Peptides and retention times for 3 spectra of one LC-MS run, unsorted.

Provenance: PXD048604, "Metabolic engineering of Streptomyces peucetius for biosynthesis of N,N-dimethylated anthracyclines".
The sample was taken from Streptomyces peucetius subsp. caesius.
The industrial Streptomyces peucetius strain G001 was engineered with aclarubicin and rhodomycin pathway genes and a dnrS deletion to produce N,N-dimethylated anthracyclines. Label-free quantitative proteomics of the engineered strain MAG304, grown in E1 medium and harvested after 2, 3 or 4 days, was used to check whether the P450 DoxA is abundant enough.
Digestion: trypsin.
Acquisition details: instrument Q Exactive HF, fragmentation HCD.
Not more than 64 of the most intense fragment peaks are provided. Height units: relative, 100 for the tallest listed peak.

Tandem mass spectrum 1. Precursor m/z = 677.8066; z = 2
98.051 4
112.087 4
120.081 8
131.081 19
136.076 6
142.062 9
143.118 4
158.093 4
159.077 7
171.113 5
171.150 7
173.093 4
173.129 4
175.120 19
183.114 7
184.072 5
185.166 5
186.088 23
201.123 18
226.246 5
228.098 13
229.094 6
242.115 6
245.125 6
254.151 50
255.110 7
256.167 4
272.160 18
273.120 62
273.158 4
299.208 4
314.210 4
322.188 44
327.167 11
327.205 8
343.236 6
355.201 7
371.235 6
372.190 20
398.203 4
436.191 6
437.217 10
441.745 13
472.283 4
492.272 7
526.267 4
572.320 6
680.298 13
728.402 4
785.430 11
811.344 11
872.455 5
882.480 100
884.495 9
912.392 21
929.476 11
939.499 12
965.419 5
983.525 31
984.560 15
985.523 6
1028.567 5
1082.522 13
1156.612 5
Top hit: [+57.0215]-TNVATMGADDFR
Estimated confidence: 0.90
Other candidates: none found
Peak labels: y1 (175.120); y2 (322.188); y3 (437.217); y6 (680.298); y7 (811.344); y8 (912.392); b1 (159.077); b2 (273.120); b3 (372.190); y1-NH3 (158.093); y9-H2O (965.419); b2-H2O (255.110); b5-H2O (526.267); a1 (131.081); a2 (245.125); int(VAT-H2O) (254.151); int(VAT) (272.160); immonium R-NH3 (112.087); immonium F (120.081)
RT (min): 36.6

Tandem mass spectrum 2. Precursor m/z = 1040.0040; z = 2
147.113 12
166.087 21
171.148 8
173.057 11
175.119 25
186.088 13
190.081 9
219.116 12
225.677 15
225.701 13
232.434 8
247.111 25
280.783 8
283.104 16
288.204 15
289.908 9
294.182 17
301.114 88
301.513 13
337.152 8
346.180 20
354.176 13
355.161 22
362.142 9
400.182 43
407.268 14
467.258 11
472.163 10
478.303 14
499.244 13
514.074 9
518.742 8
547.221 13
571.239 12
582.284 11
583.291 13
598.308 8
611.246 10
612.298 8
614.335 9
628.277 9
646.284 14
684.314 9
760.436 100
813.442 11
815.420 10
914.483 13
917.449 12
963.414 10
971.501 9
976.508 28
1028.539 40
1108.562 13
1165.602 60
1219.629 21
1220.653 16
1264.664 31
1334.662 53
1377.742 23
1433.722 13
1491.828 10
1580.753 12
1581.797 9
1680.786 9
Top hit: DGQVVM[+15.9949]VN[+0.9840]GSVTDPNAALFK
Estimated confidence: 0.90
Other candidates: none found
Peak labels: y1 (147.113); y2 (294.182); y3 (407.268); y4 (478.303); y7 (760.436); y9 (976.508); y12 (1219.629); y13 (1334.662); y14 (1433.722); y15 (1580.753); b2 (173.057); b3 (301.114); b4 (400.182); b5 (499.244); b6 (646.284); b3-H2O (283.104); b6-CH4SO (582.284); b6-H2O (628.277); int(GQ) (186.088); int(VM[+15.9949]-CO) (219.116); int(VM[+15.9949]) (247.111); int(VVM[+15.9949]) (346.180); int(PNAA) (354.176); int(PNAAL) (467.258)
RT (min): 48.8

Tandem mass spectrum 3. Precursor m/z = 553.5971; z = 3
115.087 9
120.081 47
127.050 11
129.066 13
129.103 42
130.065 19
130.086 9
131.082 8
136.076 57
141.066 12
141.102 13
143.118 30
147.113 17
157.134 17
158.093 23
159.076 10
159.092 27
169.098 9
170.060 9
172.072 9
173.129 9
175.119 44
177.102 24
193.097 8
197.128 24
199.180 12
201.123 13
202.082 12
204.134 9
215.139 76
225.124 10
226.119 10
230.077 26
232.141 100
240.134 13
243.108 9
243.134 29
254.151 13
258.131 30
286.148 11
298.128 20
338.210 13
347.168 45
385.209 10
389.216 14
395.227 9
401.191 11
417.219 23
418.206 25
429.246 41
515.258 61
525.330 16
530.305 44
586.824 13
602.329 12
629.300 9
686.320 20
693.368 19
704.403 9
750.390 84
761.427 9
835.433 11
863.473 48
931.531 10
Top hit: AGGGWQMTALGNPAN[+0.9840]GR
Estimated confidence: 0.99
Other candidates: none found
Peak labels: y1 (175.119); y2 (232.141); y3 (347.168); y4 (418.206); y5 (515.258); y5++ (258.131); y6 (629.300); y7 (686.320); b2 (129.066); b4 (243.108); a3 (158.093); int(GGG) (172.072); int(MTAL) (417.219); immonium W (159.092)
RT (min): 44.0